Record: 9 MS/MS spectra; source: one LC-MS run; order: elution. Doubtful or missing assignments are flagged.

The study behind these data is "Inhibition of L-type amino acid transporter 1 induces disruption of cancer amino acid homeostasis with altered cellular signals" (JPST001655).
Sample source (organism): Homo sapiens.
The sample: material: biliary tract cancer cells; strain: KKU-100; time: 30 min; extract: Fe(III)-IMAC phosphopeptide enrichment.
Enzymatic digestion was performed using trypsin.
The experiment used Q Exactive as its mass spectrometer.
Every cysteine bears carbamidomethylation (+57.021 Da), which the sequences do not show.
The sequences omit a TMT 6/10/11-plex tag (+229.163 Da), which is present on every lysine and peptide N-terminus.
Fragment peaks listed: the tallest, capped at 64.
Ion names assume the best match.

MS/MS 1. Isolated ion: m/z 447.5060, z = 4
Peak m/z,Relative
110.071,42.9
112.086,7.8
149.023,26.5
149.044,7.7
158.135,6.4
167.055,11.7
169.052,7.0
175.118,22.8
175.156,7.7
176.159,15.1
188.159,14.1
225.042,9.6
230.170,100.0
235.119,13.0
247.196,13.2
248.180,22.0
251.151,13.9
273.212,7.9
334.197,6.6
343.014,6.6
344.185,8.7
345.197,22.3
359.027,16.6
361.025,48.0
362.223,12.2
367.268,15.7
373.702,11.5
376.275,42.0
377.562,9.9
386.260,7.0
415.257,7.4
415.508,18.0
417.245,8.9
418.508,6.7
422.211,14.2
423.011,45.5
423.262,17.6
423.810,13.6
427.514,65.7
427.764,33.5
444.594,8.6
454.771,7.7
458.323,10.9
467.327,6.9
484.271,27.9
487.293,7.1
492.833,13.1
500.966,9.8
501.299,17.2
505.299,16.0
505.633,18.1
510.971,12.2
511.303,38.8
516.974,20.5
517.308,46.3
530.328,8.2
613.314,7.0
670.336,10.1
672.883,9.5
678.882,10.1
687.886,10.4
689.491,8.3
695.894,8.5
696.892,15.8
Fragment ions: 376.275 (y1 +K), 367.268 (y2^2 +K), 423.810 (y3^2 +L), 345.197 (b1 +D), 501.299 (b2 +R), 251.151 (b2^2), 344.185 (b4^2 +EG), 458.323 (y4-H3PO4^2), 484.271 (b2-NH3), 613.314 (b3-NH3), 670.336 (b4-NH3), 422.211 (b6-H3PO4^2), 423.011 (precursor-H3PO4^4), 112.086 (imm. R-NH3), 230.170 (whole tag), 423.262 (precursor-H3PO4^4 iso1)
Ranking: {"DREGSS[Phospho]LKK": "55%", "DREGS[Phospho]SLKK": "45%"}

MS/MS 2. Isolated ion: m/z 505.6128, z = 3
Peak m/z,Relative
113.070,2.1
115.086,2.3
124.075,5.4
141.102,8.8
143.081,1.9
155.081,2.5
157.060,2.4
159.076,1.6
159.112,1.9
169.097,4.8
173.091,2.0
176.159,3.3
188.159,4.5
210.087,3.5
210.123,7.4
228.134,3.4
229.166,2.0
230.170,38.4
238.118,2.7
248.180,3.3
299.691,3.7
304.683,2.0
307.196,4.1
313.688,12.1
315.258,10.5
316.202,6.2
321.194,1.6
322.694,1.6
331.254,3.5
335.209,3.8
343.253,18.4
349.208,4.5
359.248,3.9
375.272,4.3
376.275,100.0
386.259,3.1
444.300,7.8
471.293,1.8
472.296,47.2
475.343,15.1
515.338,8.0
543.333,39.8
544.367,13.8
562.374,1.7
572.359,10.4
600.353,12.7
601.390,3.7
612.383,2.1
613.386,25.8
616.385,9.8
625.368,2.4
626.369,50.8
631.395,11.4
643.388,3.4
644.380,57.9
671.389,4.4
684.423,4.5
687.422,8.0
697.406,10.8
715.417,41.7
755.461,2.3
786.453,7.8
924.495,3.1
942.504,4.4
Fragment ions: 376.275 (y1 +K), 475.343 (y2 +V), 562.374 (y3 +S), 343.253 (b1 +L), 472.296 (b2 +E), 543.333 (b3 +A), 644.380 (b4 +T), 715.417 (b5 +A), 786.453 (b6 +A), 359.248 (y1-NH3), 544.367 (y3-H2O), 631.395 (y4-H3PO4), 316.202 (y4-H3PO4^2), 626.369 (b4-H2O), 697.406 (b5-H2O), 942.504 (b8-H3PO4), 315.258 (a1), 444.300 (a2), 515.338 (a3), 616.385 (a4), 687.422 (a5), 115.086 (internal AA-CO), 143.081 (internal AA), 155.081 (internal AT-H2O), 173.091 (internal AT), 230.170 (whole tag)
Ranking: {"LEATAAS[Phospho]SVK": "70%", "LEATAASS[Phospho]VK": "30%"}

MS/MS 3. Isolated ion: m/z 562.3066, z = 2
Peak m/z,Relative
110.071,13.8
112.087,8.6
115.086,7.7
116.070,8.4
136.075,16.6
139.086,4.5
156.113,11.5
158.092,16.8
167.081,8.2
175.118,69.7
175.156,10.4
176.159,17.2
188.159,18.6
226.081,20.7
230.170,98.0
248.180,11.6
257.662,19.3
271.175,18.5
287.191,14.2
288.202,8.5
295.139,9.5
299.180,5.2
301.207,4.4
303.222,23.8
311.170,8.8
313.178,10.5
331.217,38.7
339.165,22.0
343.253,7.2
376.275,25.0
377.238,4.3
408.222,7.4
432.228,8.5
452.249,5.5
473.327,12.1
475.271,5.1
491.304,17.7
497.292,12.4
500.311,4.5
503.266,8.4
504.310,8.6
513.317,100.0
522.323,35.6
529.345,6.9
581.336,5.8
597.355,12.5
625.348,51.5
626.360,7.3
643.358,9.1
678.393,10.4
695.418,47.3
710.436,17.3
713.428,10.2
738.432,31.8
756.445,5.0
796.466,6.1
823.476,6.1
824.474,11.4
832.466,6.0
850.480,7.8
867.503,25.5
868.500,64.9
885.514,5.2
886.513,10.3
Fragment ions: 175.118 (y1 +R), 288.202 (y2 +I), 529.345 (y4 +QI), 331.217 (b1 +T), 158.092 (y1-NH3), 271.175 (y2-NH3), 695.418 (y6-H3PO4), 497.292 (b3-H3PO4), 625.348 (b4-H3PO4), 738.432 (b5-H3PO4), 303.222 (a1), 513.317 (precursor-H3PO4^2), 112.087 (imm. R-NH3), 230.170 (whole tag)
Ranking: {"TPS[Phospho]QIIR": "95%"}
Modified residues: phosphorylation on S3; Error: -1.3 ppm; Bonds covered: 4 of 6

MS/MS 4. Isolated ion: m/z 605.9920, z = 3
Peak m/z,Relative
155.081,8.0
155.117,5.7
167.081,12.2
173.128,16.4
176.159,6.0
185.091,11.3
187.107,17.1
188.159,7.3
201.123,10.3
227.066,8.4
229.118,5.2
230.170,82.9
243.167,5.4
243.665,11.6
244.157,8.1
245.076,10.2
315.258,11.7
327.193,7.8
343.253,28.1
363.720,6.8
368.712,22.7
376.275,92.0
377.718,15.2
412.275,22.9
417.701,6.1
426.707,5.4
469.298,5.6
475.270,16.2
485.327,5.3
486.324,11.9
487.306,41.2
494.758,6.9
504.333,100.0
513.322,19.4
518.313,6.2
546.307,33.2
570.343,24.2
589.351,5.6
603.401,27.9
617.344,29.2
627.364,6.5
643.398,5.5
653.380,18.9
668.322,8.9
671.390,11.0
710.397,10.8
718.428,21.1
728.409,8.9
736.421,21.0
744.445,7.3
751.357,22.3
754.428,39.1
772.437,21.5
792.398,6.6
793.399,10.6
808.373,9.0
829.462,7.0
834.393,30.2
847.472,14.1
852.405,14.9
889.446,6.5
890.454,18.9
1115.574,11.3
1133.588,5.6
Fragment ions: 376.275 (y1 +K), 504.333 (y2 +Q), 603.401 (y3 +V), 718.428 (y4 +D), 847.472 (y5 +E), 343.253 (b1 +L), 668.322 (b4 +S[Phospho]TG), 486.324 (y2-H2O), 487.306 (y2-NH3), 244.157 (y2-NH3^2), 829.462 (y5-H2O), 412.275 (b2-H3PO4), 513.322 (b3-H3PO4), 570.343 (b4-H3PO4), 671.390 (b5-H3PO4), 751.357 (b5-H2O), 772.437 (b6-H3PO4), 852.405 (b6-H2O), 1115.574 (b9-H3PO4), 315.258 (a1), 173.128 (internal TV-CO), 201.123 (internal TV), 227.066 (internal ED-H2O), 229.118 (internal VE), 245.076 (internal ED), 230.170 (whole tag)
Ranking: {"LS[Phospho]TGTTVEDVQK": "80%", "LST[Phospho]GTTVEDVQK": "10%"}

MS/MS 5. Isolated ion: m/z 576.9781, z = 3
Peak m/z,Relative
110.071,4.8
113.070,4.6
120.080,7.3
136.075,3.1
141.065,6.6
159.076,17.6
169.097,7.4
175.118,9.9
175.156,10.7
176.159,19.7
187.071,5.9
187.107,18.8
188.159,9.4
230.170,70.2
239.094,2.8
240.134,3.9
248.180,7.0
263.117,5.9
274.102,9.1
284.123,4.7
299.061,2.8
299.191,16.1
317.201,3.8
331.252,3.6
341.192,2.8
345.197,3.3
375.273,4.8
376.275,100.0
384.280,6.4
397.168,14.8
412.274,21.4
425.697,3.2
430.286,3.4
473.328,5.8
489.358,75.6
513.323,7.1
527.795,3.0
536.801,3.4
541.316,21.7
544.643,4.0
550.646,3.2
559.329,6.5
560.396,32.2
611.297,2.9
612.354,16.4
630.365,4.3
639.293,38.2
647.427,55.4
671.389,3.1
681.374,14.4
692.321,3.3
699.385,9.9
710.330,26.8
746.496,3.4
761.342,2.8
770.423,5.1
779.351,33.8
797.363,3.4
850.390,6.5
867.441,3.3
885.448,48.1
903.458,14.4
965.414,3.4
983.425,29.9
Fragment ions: 376.275 (y1 +K), 489.358 (y2 +L), 560.396 (y3 +A), 647.427 (y4 +S), 746.496 (y5 +V), 397.168 (b1 +S[Phospho]), 639.293 (b3 +IE), 710.330 (b4 +A), 797.363 (b5 +S), 983.425 (b7 +AD), 412.274 (b2-H3PO4), 541.316 (b3-H3PO4), 612.354 (b4-H3PO4), 692.321 (b4-H2O), 699.385 (b5-H3PO4), 779.351 (b5-H2O), 770.423 (b6-H3PO4), 850.390 (b6-H2O), 885.448 (b7-H3PO4), 965.414 (b7-H2O), 611.297 (a3), 141.065 (internal AS-H2O), 159.076 (internal AS), 169.097 (internal VS-H2O), 187.071 (internal AD), 187.107 (internal VS), 274.102 (internal SAD), 230.170 (whole tag)
Ranking: {"S[Phospho]IEASADVSALK": "99%"}
Modified residues: phosphorylation on S1; Error: +0.7 ppm; Bonds covered: 9 of 11

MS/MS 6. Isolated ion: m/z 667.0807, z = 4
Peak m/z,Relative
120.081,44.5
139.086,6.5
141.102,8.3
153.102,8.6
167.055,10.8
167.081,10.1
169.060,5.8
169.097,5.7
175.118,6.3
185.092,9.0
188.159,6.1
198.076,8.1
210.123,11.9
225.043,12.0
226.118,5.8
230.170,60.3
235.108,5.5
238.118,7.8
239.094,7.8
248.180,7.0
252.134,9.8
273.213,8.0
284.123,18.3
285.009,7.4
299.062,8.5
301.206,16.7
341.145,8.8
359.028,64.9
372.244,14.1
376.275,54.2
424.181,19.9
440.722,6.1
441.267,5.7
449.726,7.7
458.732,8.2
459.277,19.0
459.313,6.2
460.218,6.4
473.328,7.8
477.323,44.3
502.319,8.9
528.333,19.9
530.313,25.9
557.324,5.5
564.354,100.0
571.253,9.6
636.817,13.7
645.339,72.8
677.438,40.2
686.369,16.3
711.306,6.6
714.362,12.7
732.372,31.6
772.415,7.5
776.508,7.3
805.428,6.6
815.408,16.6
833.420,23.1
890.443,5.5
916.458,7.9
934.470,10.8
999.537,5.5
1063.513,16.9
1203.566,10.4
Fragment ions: 376.275 (y1 +K), 477.323 (y2 +T), 564.354 (y3 +S), 677.438 (y4 +L), 776.508 (y5 +V), 301.206 (b1 +A), 372.244 (b2 +A), 459.277 (b3 +S), 530.313 (b4 +A), 645.339 (b5 +D), 732.372 (b6 +S), 833.420 (b7 +T), 934.470 (b8 +T), 1063.513 (b9 +E), 459.313 (y2-H2O), 441.267 (b3-H2O), 714.362 (b6-H2O), 815.408 (b7-H2O), 916.458 (b8-H2O), 1203.566 (b11-H3PO4), 273.213 (a1), 502.319 (a4), 805.428 (a7), 141.102 (internal PA-CO), 169.097 (internal PA), 284.123 (internal PAD), 341.145 (internal PADG), 120.081 (imm. F), 230.170 (whole tag)
Ranking: {"AASADSTTEGT[Phospho]PADGFTVLSTK": "85%", "AASADSTTEGTPADGFT[Phospho]VLSTK": "10%"}
Modified residues: phosphorylation on T11; Error: -0.0 ppm; Bonds covered: 14 of 21

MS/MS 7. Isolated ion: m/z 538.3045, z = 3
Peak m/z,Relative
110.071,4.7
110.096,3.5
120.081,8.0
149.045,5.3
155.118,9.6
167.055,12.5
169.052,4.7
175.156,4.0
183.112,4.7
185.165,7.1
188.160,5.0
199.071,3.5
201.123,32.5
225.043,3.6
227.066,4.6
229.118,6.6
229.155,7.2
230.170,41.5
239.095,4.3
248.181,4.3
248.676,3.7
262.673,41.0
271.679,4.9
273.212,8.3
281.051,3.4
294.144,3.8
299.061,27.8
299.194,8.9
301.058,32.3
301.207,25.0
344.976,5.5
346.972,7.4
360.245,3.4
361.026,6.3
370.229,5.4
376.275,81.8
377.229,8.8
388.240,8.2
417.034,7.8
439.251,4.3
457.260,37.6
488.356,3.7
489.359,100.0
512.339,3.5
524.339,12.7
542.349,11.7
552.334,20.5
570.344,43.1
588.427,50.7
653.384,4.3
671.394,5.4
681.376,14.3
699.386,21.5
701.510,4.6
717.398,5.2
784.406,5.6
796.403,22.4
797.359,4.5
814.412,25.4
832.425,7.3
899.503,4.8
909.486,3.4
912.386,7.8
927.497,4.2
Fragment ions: 376.275 (y1 +K), 489.359 (y2 +L), 588.427 (y3 +V), 701.510 (y4 +L), 301.207 (b1 +A), 388.240 (b2 +S), 797.359 (b5 +S[Phospho]LE), 912.386 (b6 +D), 370.229 (b2-H2O), 457.260 (b3-H3PO4), 570.344 (b4-H3PO4), 699.386 (b5-H3PO4), 814.412 (b6-H3PO4), 927.497 (b7-H3PO4), 273.212 (a1), 360.245 (a2), 201.123 (internal DL-CO), 229.118 (internal DL), 230.170 (whole tag)
Ranking: {"ASS[Phospho]LEDLVLK": "95%"}
Modified residues: phosphorylation on S3; Error: +1.6 ppm; Bonds covered: 7 of 9

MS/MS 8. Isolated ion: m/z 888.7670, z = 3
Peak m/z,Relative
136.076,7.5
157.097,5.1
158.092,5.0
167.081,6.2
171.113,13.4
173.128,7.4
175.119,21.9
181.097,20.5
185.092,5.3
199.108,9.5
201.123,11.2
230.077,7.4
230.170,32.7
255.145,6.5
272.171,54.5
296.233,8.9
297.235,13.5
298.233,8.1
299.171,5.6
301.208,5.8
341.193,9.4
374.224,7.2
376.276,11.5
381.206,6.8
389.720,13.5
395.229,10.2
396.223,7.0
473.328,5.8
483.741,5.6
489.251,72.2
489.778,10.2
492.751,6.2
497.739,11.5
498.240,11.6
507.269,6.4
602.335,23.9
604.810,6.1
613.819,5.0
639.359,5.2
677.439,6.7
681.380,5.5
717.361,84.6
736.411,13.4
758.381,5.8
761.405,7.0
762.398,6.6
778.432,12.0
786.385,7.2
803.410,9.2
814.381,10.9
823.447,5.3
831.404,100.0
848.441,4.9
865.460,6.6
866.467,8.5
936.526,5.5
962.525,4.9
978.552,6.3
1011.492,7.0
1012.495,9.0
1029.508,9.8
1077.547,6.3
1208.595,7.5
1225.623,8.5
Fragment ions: 175.119 (y1 +R), 272.171 (y2 +P), 374.224 (b2 +GS), 489.251 (b3 +D), 602.335 (b4 +I), 717.361 (b5 +D), 831.404 (b6 +N), 1029.508 (b8 +PT), 158.092 (y1-NH3), 255.145 (y2-NH3), 341.193 (y3-H3PO4), 681.380 (y6-H3PO4), 778.432 (y7-H3PO4), 389.720 (y7-H3PO4^2), 865.460 (y8-H3PO4), 978.552 (y9-H3PO4), 489.778 (y9-H3PO4^2), 814.381 (b6-NH3), 1011.492 (b8-H2O), 1225.623 (b10-H2O), 803.410 (a6), 157.097 (internal SP-CO), 167.081 (internal SP-H2O), 171.113 (internal PT-CO), 173.128 (internal TV-CO), 181.097 (internal PT-H2O), 185.092 (internal SP), 199.108 (internal PT), 201.123 (internal TV), 230.077 (internal DN), 395.229 (internal ISPP), 230.170 (whole tag), 1012.495 (b8-H2O iso1)
Ranking: {"GSDIDNPTLTVMDISPPSRS[Phospho]PR": "95%"}
Modified residues: phosphorylation on S20; Error: -1.4 ppm; Bonds covered: 8 of 21

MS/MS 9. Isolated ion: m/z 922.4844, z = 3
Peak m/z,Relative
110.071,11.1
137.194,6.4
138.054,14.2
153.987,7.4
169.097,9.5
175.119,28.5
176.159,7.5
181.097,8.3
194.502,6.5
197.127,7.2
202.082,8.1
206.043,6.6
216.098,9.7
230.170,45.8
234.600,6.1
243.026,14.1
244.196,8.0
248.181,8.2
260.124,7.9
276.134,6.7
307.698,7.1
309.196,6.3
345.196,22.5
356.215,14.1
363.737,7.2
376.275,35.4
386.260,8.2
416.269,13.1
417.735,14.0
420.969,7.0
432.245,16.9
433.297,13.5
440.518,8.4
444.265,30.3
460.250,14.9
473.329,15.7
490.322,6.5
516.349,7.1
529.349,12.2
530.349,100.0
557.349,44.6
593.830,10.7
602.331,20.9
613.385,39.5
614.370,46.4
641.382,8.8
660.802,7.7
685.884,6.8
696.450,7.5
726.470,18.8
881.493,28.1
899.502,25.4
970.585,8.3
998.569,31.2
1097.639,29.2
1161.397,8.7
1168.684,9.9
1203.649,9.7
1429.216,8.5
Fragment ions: 376.275 (y1 +K), 433.297 (y2 +G), 530.349 (y3 +P), 345.196 (b1 +D), 444.265 (b2 +V), 557.349 (b3 +L), 614.370 (b4 +G), 899.502 (b7 +PST), 998.569 (b8 +V), 1097.639 (b9 +V), 1168.684 (b10 +A), 613.385 (y4-H3PO4), 726.470 (y5-H3PO4), 363.737 (y5-H3PO4^2), 881.493 (b7-H2O), 416.269 (a2), 529.349 (a3), 202.082 (internal NS), 216.098 (internal SQ), 230.170 (whole tag)
Ranking: {"DVLGPSTVVANSDESQLLT[Phospho]PGK": "99%"}
Modified residues: phosphorylation on T19; Error: +0.4 ppm; Bonds covered: 11 of 21